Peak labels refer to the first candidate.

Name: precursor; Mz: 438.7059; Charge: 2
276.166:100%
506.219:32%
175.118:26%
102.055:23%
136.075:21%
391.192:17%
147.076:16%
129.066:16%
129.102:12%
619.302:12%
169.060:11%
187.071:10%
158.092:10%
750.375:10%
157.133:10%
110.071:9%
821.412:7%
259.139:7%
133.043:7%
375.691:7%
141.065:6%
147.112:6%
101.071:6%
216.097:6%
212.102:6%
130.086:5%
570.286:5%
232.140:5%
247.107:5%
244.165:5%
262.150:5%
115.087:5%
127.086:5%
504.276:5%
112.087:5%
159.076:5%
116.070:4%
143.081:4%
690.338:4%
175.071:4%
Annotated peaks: y(1) 175.118, y(2) 276.166, y(3) 391.192, y(4) 506.219, y(5) 619.302, y(6) 690.338, b(2) 187.071, y(1)-NH3 158.092, y(2)-NH3 259.139, b(2)-H2O 169.060, a(1) 102.055, a(2) 159.076, int. GA-CO 101.071, int. GA 129.066, imm(R-NH3) 112.087
Candidates, best first:
- EGALDDTR | very high
PTMs: none
Elemental formula: C34H57N11O16
Calculated mass: 875.3985 Da
Explained intensity: 61%
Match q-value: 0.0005
Protein's organism: Rattus norvegicus
Residues whose order the peaks leave open: E1-G2

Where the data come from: organism=Rattus norvegicus. Conditions of this sample: method: nanoLC-MS/MS, data-dependent acquisition, label-free. The peptides result from digestion with trypsin.